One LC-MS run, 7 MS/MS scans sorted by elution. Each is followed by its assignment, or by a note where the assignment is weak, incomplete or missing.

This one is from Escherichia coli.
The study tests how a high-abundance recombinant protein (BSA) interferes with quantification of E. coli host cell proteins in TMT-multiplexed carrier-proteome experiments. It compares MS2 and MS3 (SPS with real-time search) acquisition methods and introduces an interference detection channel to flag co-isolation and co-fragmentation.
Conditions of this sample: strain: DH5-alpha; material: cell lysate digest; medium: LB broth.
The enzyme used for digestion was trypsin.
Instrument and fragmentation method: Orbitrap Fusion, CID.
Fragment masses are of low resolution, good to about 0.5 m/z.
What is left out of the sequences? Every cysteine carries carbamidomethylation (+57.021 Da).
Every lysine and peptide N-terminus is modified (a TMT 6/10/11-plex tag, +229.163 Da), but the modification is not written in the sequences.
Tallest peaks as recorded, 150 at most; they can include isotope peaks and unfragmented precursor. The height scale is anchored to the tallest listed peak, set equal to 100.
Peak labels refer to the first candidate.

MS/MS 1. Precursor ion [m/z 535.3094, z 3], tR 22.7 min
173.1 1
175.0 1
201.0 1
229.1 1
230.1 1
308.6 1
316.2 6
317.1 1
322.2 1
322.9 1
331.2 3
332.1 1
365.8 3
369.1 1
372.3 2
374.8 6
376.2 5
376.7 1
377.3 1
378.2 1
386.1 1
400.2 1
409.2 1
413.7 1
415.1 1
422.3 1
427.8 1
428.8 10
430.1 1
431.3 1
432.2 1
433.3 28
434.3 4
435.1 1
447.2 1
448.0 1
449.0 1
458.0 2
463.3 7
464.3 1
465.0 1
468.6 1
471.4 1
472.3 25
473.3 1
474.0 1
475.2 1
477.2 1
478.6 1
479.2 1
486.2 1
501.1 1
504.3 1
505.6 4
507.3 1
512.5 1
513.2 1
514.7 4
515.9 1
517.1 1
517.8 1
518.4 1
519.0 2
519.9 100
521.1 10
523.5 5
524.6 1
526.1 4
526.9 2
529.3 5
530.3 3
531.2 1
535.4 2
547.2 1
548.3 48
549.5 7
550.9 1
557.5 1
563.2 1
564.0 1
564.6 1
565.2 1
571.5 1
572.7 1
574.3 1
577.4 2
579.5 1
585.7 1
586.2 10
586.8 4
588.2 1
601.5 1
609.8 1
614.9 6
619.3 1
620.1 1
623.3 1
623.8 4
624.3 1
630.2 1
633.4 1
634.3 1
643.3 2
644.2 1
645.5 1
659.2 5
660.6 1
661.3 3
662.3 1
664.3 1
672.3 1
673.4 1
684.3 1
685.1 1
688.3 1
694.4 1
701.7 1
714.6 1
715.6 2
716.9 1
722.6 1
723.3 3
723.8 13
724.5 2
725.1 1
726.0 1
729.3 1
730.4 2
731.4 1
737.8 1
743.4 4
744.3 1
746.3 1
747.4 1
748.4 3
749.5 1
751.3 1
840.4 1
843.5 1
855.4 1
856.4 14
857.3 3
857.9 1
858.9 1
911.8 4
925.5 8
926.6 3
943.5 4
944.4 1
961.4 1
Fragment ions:
316.2 a1
331.2 y4^2
374.8 y5^2
376.2 y1
428.8 b6^2
433.3 y2
434.3 y2+i
463.3 b7-18^2
472.3 b7^2
519.9 b8-18^2
548.3 y3
549.5 y3+i
577.4 b9-18^2
586.2 b9^2
614.9 b10^2
661.3 y4
662.3 y4+i
743.4 b5
744.3 b5+i
748.4 y5
749.5 y5+i
856.4 b6
857.3 b6+i
925.5 b7-18
926.6 b7-18+i
943.5 b7
944.4 b7+i
Likeliest peptide: NVNDALSIDGK [99%]
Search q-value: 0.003 | Specificity: one end was not made by the enzyme

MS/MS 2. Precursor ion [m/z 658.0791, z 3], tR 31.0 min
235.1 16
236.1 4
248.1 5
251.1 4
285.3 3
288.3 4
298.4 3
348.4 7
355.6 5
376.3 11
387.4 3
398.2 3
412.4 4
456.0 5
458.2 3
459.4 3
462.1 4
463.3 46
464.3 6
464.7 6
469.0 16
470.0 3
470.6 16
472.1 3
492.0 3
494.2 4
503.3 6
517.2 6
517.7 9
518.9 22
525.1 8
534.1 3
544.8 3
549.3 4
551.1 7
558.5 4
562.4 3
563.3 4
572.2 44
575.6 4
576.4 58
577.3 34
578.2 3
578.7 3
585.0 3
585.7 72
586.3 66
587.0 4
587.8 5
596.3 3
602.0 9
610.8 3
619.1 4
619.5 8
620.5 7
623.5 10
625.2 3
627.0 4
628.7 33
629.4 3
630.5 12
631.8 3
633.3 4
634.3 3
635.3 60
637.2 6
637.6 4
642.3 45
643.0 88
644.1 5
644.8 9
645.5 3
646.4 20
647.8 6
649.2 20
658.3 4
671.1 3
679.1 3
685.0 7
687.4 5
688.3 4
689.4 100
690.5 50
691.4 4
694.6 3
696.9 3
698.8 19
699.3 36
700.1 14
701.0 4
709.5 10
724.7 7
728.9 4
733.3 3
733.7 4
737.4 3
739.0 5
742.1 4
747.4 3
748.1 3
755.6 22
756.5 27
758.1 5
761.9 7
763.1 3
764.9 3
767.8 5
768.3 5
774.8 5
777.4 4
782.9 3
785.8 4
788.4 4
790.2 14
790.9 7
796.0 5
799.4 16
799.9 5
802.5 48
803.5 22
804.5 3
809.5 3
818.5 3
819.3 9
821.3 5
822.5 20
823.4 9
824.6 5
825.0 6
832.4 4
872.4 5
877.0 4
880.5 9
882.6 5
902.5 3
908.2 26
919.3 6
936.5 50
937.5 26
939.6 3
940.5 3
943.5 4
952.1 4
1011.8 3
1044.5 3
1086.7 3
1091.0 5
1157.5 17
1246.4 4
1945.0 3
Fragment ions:
376.3 y1
463.3 y2
464.3 y2+i
469.0 b6^2
470.6 y6^2
517.7 b7^2
518.9 y7^2
576.4 y3
585.7 b8^2
596.3 b3
623.5 y9-18^2
642.3 b9^2
689.4 y4
690.5 y4+i
699.3 b10^2
709.5 b4
755.6 b11^2
790.2 b12-18^2
802.5 y5
803.5 y5+i
822.5 b5
823.4 b5+i
936.5 b6
937.5 b6+i
939.6 y6
Likeliest peptide: QTHLINPHIILSK [98%]
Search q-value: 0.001 | Specificity: one end was not made by the enzyme

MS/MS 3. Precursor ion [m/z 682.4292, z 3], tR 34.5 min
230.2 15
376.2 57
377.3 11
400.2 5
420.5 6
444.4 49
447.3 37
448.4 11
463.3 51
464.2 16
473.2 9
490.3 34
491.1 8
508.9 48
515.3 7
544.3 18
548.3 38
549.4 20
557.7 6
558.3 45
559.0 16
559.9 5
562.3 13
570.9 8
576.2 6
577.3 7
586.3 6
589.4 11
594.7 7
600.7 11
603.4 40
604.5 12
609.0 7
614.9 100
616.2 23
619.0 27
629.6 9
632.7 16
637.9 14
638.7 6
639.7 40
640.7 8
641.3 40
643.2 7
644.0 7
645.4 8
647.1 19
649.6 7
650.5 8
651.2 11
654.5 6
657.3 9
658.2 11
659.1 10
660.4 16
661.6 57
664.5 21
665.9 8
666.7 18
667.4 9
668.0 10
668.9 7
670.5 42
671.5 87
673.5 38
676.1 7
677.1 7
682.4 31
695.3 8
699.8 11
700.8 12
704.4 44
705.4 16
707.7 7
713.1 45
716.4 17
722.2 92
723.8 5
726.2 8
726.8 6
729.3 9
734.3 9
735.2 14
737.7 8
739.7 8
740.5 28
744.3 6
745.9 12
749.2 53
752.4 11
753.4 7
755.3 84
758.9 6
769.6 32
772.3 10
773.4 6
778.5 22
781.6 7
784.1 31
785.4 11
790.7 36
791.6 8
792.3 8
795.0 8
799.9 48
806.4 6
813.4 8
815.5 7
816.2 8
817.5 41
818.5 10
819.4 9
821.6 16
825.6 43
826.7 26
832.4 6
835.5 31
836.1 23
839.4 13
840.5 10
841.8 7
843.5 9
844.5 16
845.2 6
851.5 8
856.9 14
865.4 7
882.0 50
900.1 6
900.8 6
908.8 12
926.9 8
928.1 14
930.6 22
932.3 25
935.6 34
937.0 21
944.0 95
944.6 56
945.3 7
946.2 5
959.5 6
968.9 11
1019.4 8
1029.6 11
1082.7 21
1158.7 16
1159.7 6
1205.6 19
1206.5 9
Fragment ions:
376.2 y1
377.3 y1+i
444.4 b4^2
490.3 y2
491.1 y2+i
508.9 b5^2
515.3 y7^2
558.3 b6^2
603.4 y3
604.5 y3+i
614.9 b7^2
671.5 b8^2
704.4 y4
705.4 y4+i
722.2 b9^2
778.5 b10^2
816.2 y10^2
817.5 y5
818.5 y5+i
835.5 b11^2
844.5 y11^2
930.6 y6
1029.6 y7
1158.7 y8
1159.7 y8+i
Likeliest peptide: QGKDEVILTLNK [99%]
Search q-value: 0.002 | Specificity: one end was not made by the enzyme

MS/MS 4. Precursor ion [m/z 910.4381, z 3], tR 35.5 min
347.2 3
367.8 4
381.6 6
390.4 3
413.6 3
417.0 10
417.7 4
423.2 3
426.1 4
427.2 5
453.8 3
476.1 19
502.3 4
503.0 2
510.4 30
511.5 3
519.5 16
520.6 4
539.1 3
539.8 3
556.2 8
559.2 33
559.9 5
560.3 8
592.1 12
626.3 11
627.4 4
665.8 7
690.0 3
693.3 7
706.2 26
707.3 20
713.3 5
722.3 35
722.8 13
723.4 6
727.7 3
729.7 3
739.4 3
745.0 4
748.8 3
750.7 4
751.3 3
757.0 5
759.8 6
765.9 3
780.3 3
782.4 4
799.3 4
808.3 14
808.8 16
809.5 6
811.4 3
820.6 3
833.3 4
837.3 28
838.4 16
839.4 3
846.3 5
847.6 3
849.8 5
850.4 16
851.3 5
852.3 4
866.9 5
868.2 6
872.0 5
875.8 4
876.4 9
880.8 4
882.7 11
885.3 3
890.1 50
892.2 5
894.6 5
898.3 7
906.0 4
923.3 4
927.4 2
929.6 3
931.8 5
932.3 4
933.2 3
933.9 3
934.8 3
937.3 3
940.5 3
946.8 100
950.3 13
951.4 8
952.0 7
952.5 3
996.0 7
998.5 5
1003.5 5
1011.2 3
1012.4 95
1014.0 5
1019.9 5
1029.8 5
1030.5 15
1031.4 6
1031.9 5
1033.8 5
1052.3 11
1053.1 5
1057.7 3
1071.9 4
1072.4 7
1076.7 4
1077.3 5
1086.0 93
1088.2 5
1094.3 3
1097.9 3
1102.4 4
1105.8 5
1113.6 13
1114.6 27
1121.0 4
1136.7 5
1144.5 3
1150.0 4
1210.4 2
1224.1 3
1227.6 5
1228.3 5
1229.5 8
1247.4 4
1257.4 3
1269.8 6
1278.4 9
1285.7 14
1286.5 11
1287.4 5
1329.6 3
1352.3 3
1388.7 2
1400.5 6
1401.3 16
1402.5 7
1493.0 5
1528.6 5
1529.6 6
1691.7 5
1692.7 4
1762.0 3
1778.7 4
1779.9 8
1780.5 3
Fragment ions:
476.1 b8^2 or y8^2
502.3 y4
510.4 b9-18^2
519.5 b9^2
556.2 b4
559.2 y5
693.3 b5
706.2 y6
722.8 b12^2
780.3 b6
808.8 b14^2
837.3 y7
838.4 y7+i
890.1 y15^2 or b15^2
946.8 b16^2
950.3 y8 or b8
1012.4 b17^2
1086.0 b18^2
1113.6 y9
1114.6 b19^2
1278.4 b22^2
1285.7 y11
1286.5 y11+i
1329.6 b11
1400.5 y12
1529.6 y13
Likeliest peptide: GTPAHSAVSYQ[+0.9840]DGDYLMFGPETR [60%] / GTPAHSAVSYQDGDYLMFGPETR with an M+1 precursor [30%]
Deamidation and a 13C precursor both add about 1 Da.

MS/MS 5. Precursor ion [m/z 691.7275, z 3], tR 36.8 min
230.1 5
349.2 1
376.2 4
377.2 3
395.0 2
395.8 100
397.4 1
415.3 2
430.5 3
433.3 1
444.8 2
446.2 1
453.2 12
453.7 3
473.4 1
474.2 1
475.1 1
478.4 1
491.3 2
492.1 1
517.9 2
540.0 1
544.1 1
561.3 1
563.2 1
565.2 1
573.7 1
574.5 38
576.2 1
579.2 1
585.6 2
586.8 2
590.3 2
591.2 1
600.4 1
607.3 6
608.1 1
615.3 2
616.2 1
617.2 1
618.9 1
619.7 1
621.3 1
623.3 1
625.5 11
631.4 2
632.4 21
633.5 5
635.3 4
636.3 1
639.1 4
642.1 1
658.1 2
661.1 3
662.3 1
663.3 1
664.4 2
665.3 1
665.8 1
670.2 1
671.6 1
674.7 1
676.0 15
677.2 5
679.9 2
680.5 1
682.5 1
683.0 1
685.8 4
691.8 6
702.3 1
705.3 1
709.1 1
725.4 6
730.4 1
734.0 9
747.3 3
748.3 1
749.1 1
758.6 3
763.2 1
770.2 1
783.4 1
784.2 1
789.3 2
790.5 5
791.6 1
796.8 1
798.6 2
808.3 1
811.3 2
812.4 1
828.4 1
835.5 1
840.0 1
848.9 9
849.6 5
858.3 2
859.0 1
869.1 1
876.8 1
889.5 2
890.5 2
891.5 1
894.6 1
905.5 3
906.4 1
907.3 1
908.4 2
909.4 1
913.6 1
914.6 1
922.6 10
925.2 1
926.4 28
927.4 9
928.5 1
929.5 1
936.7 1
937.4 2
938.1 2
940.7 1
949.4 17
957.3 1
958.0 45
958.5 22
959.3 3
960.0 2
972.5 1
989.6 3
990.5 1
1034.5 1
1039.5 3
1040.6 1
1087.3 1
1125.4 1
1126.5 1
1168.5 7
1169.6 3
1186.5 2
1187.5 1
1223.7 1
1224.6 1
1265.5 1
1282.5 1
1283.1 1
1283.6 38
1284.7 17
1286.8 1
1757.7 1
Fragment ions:
376.2 y1
395.8 y3^2
453.2 y4^2
517.9 y5^2
574.5 y6^2
607.3 b3
608.1 b3+i
664.4 b4
665.3 b4+i
685.8 p-18^3
734.0 y9^2
790.5 y3
791.6 y3+i
798.6 y10^2
811.3 b5
812.4 b5+i
848.9 y11^2
905.5 y4
906.4 y4+i
926.4 b6
927.4 b6+i
1039.5 b7
1040.6 b7+i
1168.5 b8
1169.6 b8+i
1283.6 b9
1284.7 b9+i
Likeliest peptide: FTEGFDIEN[+0.9840]GKK [95%]
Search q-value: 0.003

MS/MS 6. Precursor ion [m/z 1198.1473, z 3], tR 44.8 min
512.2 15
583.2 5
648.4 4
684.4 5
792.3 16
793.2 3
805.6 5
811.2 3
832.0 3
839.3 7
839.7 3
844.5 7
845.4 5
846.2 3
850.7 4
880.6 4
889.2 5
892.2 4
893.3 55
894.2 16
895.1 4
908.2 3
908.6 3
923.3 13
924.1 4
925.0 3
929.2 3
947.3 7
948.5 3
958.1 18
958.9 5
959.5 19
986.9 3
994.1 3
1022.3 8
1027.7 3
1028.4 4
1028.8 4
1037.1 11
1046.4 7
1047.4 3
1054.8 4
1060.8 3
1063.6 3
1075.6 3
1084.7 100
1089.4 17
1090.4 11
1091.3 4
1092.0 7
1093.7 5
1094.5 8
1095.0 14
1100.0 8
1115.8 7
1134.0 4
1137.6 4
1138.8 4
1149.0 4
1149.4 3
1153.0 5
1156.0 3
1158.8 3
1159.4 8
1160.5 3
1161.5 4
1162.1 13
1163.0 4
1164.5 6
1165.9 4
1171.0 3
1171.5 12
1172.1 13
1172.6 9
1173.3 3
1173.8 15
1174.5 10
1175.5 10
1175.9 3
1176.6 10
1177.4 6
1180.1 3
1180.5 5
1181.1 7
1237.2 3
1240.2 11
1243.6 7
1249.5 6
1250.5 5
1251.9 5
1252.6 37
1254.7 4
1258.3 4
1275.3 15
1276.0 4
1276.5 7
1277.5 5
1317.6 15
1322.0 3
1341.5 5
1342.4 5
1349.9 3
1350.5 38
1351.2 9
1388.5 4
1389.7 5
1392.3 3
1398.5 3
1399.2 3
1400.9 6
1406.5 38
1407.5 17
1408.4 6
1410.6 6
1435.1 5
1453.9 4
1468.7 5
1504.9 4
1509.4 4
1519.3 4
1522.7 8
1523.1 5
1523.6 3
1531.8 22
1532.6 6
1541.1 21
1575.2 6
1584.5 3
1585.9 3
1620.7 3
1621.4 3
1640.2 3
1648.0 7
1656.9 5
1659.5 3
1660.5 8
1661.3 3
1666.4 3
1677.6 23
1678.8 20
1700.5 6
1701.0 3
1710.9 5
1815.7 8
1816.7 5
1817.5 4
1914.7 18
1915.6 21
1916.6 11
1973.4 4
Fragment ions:
512.2 y4
583.2 y5
684.4 y6
792.3 b5
793.2 b5+i
839.3 y15^2
893.3 b6
894.2 b6+i
958.1 b14^2
959.5 y8
1037.1 b16^2
1046.4 y9
1047.4 y9+i
1084.7 b17-18^2
1089.4 b8
1090.4 b8+i
1092.0 y19^2
1159.4 b18^2
1172.1 y20^2
1249.5 b9
1250.5 b9+i
1251.9 y21^2
1350.5 y23^2
1388.5 y12-18
1406.5 y12
1407.5 y12+i
1522.7 y26^2
1531.8 b25-18^2
1541.1 b25^2
1620.7 y14
1677.6 y15
1678.8 y15+i
1815.7 b13
1816.7 b13+i
1914.7 b14
1915.6 b14+i
Likeliest peptide: CSADETPVCCCMDVGTIMDNSDCTASYSR with an M+1 precursor [65%] / CSADETPVCCCMDVGTIMDN[+0.9840]SDCTASYSR [35%]
Deamidation and a 13C precursor both add about 1 Da.

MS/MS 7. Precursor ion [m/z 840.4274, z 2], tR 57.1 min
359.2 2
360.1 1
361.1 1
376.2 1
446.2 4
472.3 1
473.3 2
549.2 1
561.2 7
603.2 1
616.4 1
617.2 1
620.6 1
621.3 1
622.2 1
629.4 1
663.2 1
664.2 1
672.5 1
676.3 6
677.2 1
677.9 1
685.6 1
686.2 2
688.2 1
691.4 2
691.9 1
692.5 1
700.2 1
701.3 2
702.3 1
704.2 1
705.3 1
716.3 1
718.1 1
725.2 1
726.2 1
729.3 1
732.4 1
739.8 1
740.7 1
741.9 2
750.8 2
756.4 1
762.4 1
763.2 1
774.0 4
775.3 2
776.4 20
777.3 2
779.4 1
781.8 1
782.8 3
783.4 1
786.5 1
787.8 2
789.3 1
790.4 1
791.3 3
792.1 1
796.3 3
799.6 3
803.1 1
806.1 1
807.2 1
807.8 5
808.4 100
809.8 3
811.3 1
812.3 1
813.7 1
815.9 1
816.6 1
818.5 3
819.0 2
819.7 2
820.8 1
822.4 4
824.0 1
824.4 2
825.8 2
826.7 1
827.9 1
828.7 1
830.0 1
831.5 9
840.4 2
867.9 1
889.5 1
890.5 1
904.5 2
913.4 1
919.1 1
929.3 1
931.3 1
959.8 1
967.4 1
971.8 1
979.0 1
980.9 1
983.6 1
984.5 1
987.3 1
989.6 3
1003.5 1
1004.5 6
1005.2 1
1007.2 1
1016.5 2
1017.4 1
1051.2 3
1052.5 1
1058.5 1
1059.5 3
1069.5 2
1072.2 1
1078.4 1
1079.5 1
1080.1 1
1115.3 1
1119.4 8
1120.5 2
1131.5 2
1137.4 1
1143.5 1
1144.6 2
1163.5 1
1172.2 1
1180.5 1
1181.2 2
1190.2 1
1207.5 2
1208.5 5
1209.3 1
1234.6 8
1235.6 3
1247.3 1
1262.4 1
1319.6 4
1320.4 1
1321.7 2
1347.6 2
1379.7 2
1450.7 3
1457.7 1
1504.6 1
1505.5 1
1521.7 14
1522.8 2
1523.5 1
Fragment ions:
446.2 y4
561.2 y5
676.3 y6
677.2 y6+i
776.4 b5
777.3 b5+i
791.3 y7
792.1 y7+i
831.5 p-18^2
1004.5 b7
1119.4 b8
1120.5 b8+i
1234.6 b9
1235.6 b9+i
Likeliest peptide: MGMNIIN[+0.9840]DDITGR [98%]
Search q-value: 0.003